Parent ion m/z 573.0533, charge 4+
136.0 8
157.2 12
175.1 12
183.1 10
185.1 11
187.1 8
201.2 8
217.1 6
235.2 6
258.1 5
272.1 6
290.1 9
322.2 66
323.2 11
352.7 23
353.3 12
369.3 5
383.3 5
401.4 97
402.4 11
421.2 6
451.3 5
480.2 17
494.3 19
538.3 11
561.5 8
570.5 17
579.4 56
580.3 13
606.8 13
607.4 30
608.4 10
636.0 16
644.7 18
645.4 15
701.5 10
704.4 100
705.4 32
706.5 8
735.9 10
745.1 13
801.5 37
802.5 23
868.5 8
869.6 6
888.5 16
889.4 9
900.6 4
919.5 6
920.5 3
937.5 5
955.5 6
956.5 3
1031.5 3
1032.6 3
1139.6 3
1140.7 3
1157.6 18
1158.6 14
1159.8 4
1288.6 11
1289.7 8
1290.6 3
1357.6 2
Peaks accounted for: 704.4 y(6); 401.4 y(7)^2; 322.2 y(2); 579.4 b(10)^2; 801.5 y(7); 705.4 y(6) isotope; 607.4 y(5); 802.5 y(7) isotope; 352.7 y(6)^2; 494.3 y(4); 1157.6 b(10); 644.7 b(11)^2; 570.5 b(10)-H2O^2; 636.0 b(11)-H2O^2; 888.5 y(8); 1158.6 b(10) isotope; 745.1 b(13)^2; 157.2 y(1)-H2O; 175.1 y(1); 1288.6 b(11); 735.9 b(13)-H2O^2; 701.5 b(12)^2; 608.4 y(5) isotope; 889.4 y(8) isotope; 868.5 b(7); 1289.7 b(11) isotope; 955.5 b(8); 869.6 b(7) isotope; 258.1 b(2); 937.5 b(8)-H2O; 956.5 b(8) isotope; 1140.7 b(10)-NH3; 1139.6 b(10)-H2O
Sequences that fit:
1. EKLRDLLSSDMISPPLGDFR	99%
Mods: none; Chemical formula: C100H165N27O32S; Theoretical neutral mass: 2288.1835 Da; Precursor error: +0.3 ppm; Backbone bonds with an ion: 12 of 19; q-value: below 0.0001; Protein: Cdc42 effector protein 2 (CDC42EP2, O14613); Protein positions: 19-38; Organism: Homo sapiens; Neutral mass: 2288.184 Da

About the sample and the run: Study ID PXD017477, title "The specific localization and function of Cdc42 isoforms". The sample was taken from Homo sapiens. The study asks whether the two splice isoforms of CDC42, the ubiquitous (CDC42u) and the brain isoform (CDC42b), bind different partners. GFP-tagged constitutively active forms of each isoform, and a GFP-only control, were expressed in HEK cells and pulled down with GFP-Trap beads. Co-precipitated proteins were identified by LC-MS/MS with 4 replicates per condition. Sample conditions: strain: HEK; material: cell lysate; extract: GFP-Trap immunoprecipitation, on-bead trypsin/LysC digest; time: 2 days after transfection. enzyme=trypsin. Fragmentation was carried out by HCD, with Orbitrap Fusion as the instrument. Fragment tolerance: 0.5 m/z.